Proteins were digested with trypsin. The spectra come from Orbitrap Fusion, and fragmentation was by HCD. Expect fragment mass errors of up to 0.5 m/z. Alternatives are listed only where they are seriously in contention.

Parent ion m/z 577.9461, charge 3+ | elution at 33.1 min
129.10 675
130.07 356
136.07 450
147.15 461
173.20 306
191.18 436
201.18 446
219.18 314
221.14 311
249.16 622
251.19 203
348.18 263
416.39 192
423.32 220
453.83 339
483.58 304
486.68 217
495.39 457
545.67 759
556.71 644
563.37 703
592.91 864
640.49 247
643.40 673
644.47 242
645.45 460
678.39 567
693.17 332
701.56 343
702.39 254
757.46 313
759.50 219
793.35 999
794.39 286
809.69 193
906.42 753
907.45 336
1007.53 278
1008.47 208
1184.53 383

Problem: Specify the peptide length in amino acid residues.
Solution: Residue count: 14.

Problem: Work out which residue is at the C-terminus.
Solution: Lysine, i.e. K.

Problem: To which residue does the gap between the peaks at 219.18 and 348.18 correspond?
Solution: The interval measures 129.00 and matches glutamate (E), residue mass 129.04.

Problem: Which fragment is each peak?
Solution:
* 793.35 = b13 2+ or y13 2+
* 592.91 = y9 2+
* 129.10 = y1-H2O
* 643.40 = y10 2+
* 147.15 = y1
* 645.45 = b6
* 136.07 = Imm-Y
* 191.18 = a2
* 1184.53 = y9
* 693.17 = y11 2+
* 219.18 = b2
* 757.46 = y12 2+
* 348.18 = b3
* 486.68 = y7 2+

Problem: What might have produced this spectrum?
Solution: M[Oxidation]AEVTPDTIRYYEK
ID confidence: high
Other contenders: n/a